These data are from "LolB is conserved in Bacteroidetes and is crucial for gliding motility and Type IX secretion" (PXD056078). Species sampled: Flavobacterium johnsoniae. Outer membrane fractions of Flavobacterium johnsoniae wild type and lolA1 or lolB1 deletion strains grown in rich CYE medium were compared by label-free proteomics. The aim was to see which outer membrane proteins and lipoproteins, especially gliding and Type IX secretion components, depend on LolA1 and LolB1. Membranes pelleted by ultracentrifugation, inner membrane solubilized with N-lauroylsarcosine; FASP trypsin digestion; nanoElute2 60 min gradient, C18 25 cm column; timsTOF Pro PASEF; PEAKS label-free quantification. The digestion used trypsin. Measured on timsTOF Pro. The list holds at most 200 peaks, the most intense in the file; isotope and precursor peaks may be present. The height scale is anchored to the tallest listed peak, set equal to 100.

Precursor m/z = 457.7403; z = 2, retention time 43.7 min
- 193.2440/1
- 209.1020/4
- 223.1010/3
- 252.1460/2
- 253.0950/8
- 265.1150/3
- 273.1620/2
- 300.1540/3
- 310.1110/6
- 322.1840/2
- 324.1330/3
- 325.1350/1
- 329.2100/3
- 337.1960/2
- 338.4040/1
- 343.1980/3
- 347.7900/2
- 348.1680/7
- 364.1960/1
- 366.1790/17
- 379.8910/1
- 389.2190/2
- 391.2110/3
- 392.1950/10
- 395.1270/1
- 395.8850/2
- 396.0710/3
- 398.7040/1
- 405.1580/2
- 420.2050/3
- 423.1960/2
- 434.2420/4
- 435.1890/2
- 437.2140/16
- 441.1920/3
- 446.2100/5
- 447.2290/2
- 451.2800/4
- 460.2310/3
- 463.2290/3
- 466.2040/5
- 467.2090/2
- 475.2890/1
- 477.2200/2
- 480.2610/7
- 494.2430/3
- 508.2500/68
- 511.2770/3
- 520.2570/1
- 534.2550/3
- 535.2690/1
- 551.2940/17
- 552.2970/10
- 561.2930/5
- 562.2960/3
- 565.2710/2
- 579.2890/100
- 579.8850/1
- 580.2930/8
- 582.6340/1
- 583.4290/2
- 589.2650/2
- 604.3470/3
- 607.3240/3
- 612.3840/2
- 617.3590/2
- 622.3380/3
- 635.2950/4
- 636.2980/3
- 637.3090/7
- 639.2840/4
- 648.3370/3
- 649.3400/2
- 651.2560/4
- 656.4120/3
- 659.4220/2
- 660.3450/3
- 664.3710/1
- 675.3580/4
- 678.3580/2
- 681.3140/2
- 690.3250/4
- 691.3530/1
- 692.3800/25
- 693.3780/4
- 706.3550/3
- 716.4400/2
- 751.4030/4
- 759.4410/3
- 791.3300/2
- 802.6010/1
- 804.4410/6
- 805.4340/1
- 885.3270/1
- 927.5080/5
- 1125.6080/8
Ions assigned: 253.0950 b2, 366.1790 b3, 437.2140 b4, 508.2500 b5, 579.2890 b6, 692.3800 b7, 389.2190 y4-H2O, 348.1680 b3-H2O, 480.2610 a5, 551.2940 a6, 300.1540 int DIA, 552.2970 a6 isotope, 580.2930 b6 isotope, 693.3780 b7 isotope
Putative peptide: HDIAAALGF
Match probability: 0.99
PTMs: none
Chemical formula: C42H63N11O12
Monoisotopic mass: 913.4658 Da
Bond coverage: 6 of 8
Protein: NADH-quinone oxidoreductase subunit H (nuoH, A5FKK0)